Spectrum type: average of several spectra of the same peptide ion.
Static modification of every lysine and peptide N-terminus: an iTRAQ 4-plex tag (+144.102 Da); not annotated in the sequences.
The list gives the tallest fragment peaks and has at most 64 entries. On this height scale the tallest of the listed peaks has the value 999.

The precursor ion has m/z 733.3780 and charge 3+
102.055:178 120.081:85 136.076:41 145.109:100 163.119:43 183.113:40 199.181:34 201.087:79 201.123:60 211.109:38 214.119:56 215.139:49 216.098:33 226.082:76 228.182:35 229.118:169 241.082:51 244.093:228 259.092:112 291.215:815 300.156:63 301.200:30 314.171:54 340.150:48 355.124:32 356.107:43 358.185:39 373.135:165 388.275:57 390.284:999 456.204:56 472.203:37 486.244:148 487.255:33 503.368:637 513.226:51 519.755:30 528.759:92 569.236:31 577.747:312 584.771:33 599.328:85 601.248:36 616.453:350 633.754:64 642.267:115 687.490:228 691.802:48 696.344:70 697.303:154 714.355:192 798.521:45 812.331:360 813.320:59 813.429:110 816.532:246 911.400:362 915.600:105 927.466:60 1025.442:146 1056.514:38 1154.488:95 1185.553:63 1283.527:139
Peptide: GSS(ph)QLDVNEEVEALIVK
Probability correct: 0.70
Next best: GS(ph)SQLDVNEEVEALIVK 0.25
Too few site-determining ions to place the modification firmly.
Protein's organism: Mus musculus
Peak assignments (top candidate):
- 102.055: Imm-E
- 145.109: tag ion
- 201.087: internal EA
- 201.123: internal LD-CO
- 214.119: internal VN
- 216.098: internal NE-CO
- 226.082: internal NE-H2O
- 229.118: internal LD
- 241.082: internal EE-H2O
- 244.093: internal NE
- 259.092: internal EE
- 291.215: y(1)
- 300.156: internal VEA
- 314.171: internal EAL
- 355.124: internal NEE-H2O
- 358.185: b(3)-H3PO4
- 373.135: internal NEE
- 390.284: y(2)
- 472.203: internal VNEE
- 486.244: b(4)-H3PO4
- 487.255: b(4)-H3PO4 M+1
- 503.368: y(3)
- 599.328: b(5)-H3PO4
- 616.453: y(4)
- 687.490: y(5)
- 697.303: b(5)
- 714.355: b(6)-H3PO4
- 798.521: y(6)-H2O
- 812.331: b(6)
- 813.320: b(6) M+1
- 813.429: b(7)-H3PO4
- 816.532: y(6)
- 911.400: b(7)
- 915.600: y(7)
- 927.466: b(8)-H3PO4
- 1025.442: b(8)
- 1056.514: b(9)-H3PO4
- 1154.488: b(9)
- 1185.553: b(10)-H3PO4
- 1283.527: b(10)

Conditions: The sample was taken from Mus musculus. Fragmentation mode: HCD.